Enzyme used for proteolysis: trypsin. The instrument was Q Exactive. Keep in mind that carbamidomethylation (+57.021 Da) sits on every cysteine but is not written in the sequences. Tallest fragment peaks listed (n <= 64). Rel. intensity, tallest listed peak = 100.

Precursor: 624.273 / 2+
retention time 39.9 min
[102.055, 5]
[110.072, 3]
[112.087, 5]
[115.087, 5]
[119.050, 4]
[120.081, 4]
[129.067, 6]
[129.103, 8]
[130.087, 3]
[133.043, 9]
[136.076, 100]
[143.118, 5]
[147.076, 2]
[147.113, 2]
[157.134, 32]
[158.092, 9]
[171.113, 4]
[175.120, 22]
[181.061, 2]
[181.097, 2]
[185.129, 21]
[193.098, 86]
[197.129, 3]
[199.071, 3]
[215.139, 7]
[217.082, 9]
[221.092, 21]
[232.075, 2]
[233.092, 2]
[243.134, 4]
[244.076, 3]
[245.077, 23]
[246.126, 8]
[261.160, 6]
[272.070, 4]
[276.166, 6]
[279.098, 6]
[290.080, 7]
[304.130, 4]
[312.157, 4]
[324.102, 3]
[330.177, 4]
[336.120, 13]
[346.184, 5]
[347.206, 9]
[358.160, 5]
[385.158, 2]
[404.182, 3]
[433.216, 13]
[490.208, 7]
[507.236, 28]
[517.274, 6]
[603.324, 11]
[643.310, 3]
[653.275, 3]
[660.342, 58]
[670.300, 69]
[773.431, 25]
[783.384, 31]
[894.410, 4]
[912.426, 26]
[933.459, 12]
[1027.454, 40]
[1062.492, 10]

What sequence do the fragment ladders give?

The precursor at m/z 624.273, charge 2+, has a neutral mass of 1246.531 Da.

y series, read from the C-terminus, starting from water plus a proton (19.018):
y1 175.120: +156.102 = R
y2 276.166: +101.046 = T
y3 347.206: +71.040 = A
y4 507.236: +160.030 = C(+57.02)
y5 670.300: +163.064 = Y
y6 783.384: +113.084 = L/I
y7 912.426: +129.042 = E
y8 1027.454: +115.028 = D
What remains between the final y ion and the whole peptide (MH+)? 220.08 = a mass that would fit G + Y

Series: b; read from: N-terminus; start: a proton (1.007):
b2 221.092: +220.085 = a mass that would fit G + Y
b3 336.120: +115.028 = D

What the steps support is {220.085}DELYCATR; they leave the rest open. Any L could be I.

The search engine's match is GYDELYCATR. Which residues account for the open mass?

220.085 Da is GY, whose residues add up to 220.085.
The peptide's calculated mass is 1246.529 Da.

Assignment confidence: 0.99
Peak identities:
m/z 102.055: immonium E
m/z 112.087: immonium R-NH3
m/z 133.043: immonium C(cam)
m/z 136.076: immonium Y
m/z 158.092: y1-NH3
m/z 175.120: y1
m/z 193.098: a2
m/z 215.139: EL-CO internal
m/z 217.082: DE-CO internal
m/z 221.092: b2
m/z 232.075: CA internal
m/z 243.134: EL internal
m/z 245.077: DE internal
m/z 276.166: y2
m/z 279.098: YD internal
m/z 324.102: YC internal
m/z 330.177: y3-NH3
m/z 336.120: b3
m/z 347.206: y3
m/z 358.160: DEL internal
m/z 490.208: y4-NH3
m/z 507.236: y4
m/z 653.275: y5-NH3
m/z 670.300: y5
m/z 783.384: y6
m/z 894.410: y7-H2O
m/z 912.426: y7
m/z 1027.454: y8